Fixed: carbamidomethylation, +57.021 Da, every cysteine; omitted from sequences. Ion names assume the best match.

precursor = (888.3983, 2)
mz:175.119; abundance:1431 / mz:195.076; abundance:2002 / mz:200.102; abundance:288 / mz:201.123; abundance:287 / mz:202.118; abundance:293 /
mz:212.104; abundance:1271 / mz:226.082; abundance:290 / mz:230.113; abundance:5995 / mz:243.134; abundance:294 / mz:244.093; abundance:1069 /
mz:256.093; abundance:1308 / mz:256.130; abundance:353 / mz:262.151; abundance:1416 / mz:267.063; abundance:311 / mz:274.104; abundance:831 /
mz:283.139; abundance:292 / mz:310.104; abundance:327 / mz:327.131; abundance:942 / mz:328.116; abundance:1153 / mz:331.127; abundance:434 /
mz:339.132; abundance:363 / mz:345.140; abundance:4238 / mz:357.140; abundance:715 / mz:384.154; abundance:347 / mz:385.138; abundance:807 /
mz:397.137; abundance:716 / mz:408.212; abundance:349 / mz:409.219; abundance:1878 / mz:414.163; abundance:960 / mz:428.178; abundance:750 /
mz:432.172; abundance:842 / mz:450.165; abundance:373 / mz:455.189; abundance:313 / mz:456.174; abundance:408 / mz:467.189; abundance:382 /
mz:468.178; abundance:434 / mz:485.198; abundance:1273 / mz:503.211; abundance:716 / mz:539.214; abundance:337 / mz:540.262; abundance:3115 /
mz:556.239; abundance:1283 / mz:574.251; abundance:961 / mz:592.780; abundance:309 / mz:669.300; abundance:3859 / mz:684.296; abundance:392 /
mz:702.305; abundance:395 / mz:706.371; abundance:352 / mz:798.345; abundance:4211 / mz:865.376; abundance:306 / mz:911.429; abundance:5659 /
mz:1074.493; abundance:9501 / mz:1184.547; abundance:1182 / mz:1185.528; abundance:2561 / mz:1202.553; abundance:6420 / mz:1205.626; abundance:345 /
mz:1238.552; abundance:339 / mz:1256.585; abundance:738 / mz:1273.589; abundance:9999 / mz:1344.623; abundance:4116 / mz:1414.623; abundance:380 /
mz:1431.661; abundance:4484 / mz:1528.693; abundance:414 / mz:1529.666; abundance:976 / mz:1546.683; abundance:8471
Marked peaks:
  175.119 y1 +R
  262.151 y2 +S
  409.219 y3 +F
  540.262 y4 +M
  669.300 y5 +E
  798.345 y6 +E
  911.429 y7 +L
  1074.493 y8 +Y
  1202.553 y9 +Q
  1273.589 y10 +A
  1344.623 y11 +A
  1431.661 y12 +S
  1546.683 y13 +D
  230.113 b2 +TQ
  345.140 b3 +D
  432.172 b4 +S
  503.211 b5 +A
  574.251 b6 +A
  702.305 b7 +Q
  865.376 b8 +Y
  1184.547 y9-H2O
  1185.528 y9-NH3
  1414.623 y12-NH3
  1529.666 y13-NH3
  212.104 b2-H2O
  327.131 b3-H2O
  328.116 b3-NH3
  414.163 b4-H2O
  485.198 b5-H2O
  556.239 b6-H2O
  684.296 b7-H2O
  202.118 a2
  200.102 int AQ
  243.134 int LE
  244.093 int QD
  256.093 int DSA-H2O
  274.104 int DSA
  331.127 int QDS
Top hit: TQDSAAQYLEEMFSR
Confidence in the match: confident, 99%
Mods: none
Theoretical neutral mass: 1774.7832 Da
Explained intensity: 88%
Bonds covered: 13 of 14
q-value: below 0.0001

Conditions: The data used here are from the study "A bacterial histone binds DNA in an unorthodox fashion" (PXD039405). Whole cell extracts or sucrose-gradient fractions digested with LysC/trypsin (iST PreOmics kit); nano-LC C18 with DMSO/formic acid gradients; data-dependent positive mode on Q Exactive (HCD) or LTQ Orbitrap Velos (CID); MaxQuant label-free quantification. The sample: organism: Bdellovibrio bacteriovorus; material: cells; extract: whole cell extract; method: Q Exactive, HCD, 120 min gradient. The enzyme used for digestion was trypsin. Fragmentation technique: HCD.